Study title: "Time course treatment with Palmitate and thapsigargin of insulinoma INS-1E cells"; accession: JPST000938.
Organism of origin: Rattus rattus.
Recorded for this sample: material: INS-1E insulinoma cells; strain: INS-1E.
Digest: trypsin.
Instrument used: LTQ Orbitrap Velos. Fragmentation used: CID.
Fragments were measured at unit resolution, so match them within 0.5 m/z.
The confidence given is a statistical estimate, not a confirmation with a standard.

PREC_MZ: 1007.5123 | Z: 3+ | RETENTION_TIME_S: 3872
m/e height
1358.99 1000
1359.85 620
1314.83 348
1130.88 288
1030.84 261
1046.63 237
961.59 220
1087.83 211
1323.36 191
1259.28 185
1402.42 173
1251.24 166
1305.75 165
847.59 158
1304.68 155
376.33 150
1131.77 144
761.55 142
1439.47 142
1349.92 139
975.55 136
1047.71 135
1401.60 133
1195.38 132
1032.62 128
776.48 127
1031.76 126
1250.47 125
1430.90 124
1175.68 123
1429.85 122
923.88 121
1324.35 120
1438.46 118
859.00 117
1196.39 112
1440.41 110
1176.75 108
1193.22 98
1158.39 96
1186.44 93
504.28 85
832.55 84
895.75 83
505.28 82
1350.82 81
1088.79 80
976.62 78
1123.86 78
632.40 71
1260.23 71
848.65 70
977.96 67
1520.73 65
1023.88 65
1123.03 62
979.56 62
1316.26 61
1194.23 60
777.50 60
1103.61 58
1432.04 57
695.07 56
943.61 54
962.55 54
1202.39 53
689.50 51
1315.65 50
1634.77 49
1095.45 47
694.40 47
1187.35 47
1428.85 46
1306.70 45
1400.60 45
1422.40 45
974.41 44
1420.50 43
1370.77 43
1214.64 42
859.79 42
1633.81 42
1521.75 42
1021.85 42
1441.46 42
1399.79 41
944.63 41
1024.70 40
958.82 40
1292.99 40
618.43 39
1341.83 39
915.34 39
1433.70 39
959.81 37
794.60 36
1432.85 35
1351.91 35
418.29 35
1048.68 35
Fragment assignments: y4 (418.29), y6 (618.43), y7 (689.50), y8 (776.48), y9 (847.59), y10 (975.55), y11 (1046.63), y12 (1175.68), y13 (1304.68), y14 (1433.70), y15 (1520.73), y16 (1633.81), y17++ (895.75), y20++ (1030.84), y22++ (1130.88), y23++ (1195.38), y25++ (1323.36), b1 (376.33), b2 (504.28), b3 (632.40), b4 (761.55), b5 (832.55), b6 (961.59), b7 (1032.62), b8 (1103.61), b10++ (694.40), b12++ (794.60), b13++ (859.00), b14++ (923.88), b17++ (1087.83), b18++ (1123.03), b20++ (1202.39), b6-H2O (943.61), b9-NH3 (1214.64), b10-NH3 (1370.77), b20-H2O++ (1193.22), y8 isotope (777.50), y9 isotope (848.65), b6 isotope (962.55), y10 isotope (976.62), y11 isotope (1047.71), y12 isotope (1176.75), y15 isotope (1521.75), y16 isotope (1634.77)
Peptide: [iTRAQ8plex]-AQQEAEAAQRLSEEEAQASAISVGSR
Confidence: very high, 99%
Modified residues: an iTRAQ 8-plex tag on the N-terminus
Calculated mass: 3019.5113 Da
Bonds covered: 21 of 25
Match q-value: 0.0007